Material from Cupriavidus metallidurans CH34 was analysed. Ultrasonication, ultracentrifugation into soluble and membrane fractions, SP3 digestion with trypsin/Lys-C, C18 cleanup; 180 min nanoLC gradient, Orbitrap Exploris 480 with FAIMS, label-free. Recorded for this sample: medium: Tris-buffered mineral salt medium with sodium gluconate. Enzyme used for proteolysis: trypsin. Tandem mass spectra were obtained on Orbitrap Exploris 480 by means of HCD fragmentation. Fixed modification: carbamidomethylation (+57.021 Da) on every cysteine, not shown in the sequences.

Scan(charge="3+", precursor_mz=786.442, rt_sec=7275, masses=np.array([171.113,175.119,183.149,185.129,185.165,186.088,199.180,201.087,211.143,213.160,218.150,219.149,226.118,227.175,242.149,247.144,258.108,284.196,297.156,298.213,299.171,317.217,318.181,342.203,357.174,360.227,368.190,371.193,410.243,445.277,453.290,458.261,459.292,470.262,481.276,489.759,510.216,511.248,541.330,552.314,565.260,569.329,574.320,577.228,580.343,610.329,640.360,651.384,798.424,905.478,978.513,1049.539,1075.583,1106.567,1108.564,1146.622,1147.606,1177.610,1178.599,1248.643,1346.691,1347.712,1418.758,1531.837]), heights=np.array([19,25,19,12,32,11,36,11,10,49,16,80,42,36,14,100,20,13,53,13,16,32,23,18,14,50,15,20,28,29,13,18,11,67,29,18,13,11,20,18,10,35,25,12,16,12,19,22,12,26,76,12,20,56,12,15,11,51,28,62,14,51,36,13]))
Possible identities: {"FVIVAPQALAVAAGAPQLQHAER": "99%"}
Formula: C107H173N31O29
Calculated monoisotopic mass: 2356.3015 Da
Bonds covered: 12 of 22
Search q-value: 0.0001
From protein: Glyoxalase (Bleomycin resistance protein), dioxygenase superfamily (Rmet_2890, Q1LJB3)
Protein positions: 208-230
Species: Cupriavidus metallidurans
Neutral mass: 2356.304 Da
Order not shown by the fragments: F1-V2, A5-A8, P16-E22
Peaks accounted for:
ion	m/z
y1	175.119
a2	219.149
int(GAP)	226.118
int(AVA)	242.149
b2	247.144
int(IVA)	284.196
int(APQ)	297.156
int(VAAG)	299.171
b3	360.227
int(APQA)	368.190
int(PQAL)	410.243
b4	459.292
int(PQALA)	481.276
y8++	489.759
int(PQALAV)	580.343
y18-H2O++	905.478
y8	978.513
y9	1049.539
y10	1106.567
y11	1177.610
y12	1248.643
y13	1347.712
y14	1418.758
y15	1531.837